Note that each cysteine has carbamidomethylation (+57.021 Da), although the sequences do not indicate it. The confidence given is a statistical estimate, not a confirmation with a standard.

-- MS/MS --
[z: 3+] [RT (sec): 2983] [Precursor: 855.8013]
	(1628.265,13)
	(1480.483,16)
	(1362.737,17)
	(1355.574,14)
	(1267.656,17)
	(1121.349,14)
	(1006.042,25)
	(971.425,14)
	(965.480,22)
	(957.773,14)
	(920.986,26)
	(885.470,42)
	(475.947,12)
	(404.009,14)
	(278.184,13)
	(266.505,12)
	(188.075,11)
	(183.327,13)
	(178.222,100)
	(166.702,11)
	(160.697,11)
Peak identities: 885.470 [y16^2+], 920.986 [y17^2+], 1006.042 [y19^2+]
Shortlist:
#1 LLAAGEGIAPLSSEQAAVRLEDQVK, probability 0.60

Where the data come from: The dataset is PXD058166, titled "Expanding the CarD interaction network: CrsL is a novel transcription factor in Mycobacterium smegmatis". The sample comes from Mycolicibacterium smegmatis. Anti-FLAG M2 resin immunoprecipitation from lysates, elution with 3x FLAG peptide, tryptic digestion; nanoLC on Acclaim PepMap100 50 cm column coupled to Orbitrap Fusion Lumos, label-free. Conditions of this sample: material: cells; genotype: CarD-FLAG; treatment: anhydrotetracycline induction; dose: 1 ng/mL anhydrotetracycline; time: exponential phase (6 h); medium: Middlebrook 7H9 with 0.2% glycerol and 0.05% Tween 80; extract: anti-FLAG immunoprecipitation eluate. Proteolytic enzyme: trypsin. The instrument was Orbitrap Fusion Lumos, and the fragmentation method was HCD.